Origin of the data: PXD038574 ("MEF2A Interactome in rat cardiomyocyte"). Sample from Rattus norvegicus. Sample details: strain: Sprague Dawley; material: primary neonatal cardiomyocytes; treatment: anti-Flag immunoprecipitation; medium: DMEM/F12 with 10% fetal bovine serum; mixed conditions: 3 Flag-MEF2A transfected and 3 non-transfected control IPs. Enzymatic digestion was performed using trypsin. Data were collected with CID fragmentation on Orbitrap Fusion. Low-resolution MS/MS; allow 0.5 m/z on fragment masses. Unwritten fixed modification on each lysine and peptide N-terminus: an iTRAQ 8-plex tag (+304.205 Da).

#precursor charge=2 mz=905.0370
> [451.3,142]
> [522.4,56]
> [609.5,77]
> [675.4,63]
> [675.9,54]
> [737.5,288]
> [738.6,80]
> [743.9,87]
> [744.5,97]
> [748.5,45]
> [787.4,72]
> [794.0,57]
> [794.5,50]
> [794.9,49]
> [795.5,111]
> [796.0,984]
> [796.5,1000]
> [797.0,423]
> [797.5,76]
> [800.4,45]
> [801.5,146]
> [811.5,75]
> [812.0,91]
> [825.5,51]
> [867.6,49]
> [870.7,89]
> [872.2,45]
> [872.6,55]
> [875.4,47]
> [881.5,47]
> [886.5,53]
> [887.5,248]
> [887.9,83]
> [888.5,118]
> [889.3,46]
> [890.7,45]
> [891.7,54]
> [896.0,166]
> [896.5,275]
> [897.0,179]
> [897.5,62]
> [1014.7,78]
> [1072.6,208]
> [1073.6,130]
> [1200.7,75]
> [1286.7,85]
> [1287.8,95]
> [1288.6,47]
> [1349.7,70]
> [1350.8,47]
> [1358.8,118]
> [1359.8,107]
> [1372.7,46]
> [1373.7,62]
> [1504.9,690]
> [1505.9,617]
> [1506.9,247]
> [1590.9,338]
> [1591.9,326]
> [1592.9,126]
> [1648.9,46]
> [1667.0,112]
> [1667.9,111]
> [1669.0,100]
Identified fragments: 451.3: y1, 522.4: y2, 609.5: y3, 737.5: b1, 738.6: b1 M+1, 795.5: y4, 872.6: a2, 896.0: p-H2O++, 897.0: p-NH3++, 1014.7: b3, 1072.6: y6, 1073.6: y6 M+1, 1200.7: b4, 1287.8: b5, 1288.6: b5 M+1, 1358.8: b6, 1359.8: b6 M+1
Rank 1: KYNWSAK, 0.90
Mods: only the fixed ones | Error: -6.5 ppm | Share of listed intensity explained: 21% | Bond coverage: 5 of 6 | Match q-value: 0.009 | Precursor neutral mass: 1808.059 Da